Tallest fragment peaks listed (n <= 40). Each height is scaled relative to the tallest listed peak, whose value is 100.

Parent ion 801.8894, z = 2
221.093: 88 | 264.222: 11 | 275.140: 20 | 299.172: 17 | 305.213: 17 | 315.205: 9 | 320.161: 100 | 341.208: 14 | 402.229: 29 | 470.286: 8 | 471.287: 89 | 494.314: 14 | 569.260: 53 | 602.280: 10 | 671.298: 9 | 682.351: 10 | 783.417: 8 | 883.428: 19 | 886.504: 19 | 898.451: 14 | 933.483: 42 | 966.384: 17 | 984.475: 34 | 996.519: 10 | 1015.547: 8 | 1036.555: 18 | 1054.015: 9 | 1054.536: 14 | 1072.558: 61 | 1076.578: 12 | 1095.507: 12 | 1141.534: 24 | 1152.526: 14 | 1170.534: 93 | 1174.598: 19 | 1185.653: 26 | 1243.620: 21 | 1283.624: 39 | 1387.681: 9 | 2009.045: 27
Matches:
1. GYVLGETSNLPS[+79.9663]PGK[+4.0251] (confidence 99%)
Elemental formula: C67H104[2H]4N17O26P
Precursor mass error: +0.1 ppm
Precursor neutral mass: 1601.764 Da
What each peak is: 320.161 (b3); 1170.534 (y11); 471.287 (y5-H3PO4); 221.093 (b2); 1072.558 (y11-H3PO4); 569.260 (y5); 1283.624 (y12); 984.475 (y9); 1185.653 (y12-H3PO4); 883.428 (y8); 886.504 (y9-H3PO4); 305.213 (y3); 1152.526 (y11-H2O); 1095.507 (y10-H2O); 682.351 (y6); 1015.547 (y10-H3PO4)

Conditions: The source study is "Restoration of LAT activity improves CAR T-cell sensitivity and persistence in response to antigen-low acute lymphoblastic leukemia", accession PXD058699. The sample derives from Homo sapiens. Digestion: trypsin. The experiment used Q Exactive HF-X as its mass spectrometer. Peaks come from MaxQuant's processed lists, in which most multiply charged fragments are given as 1+.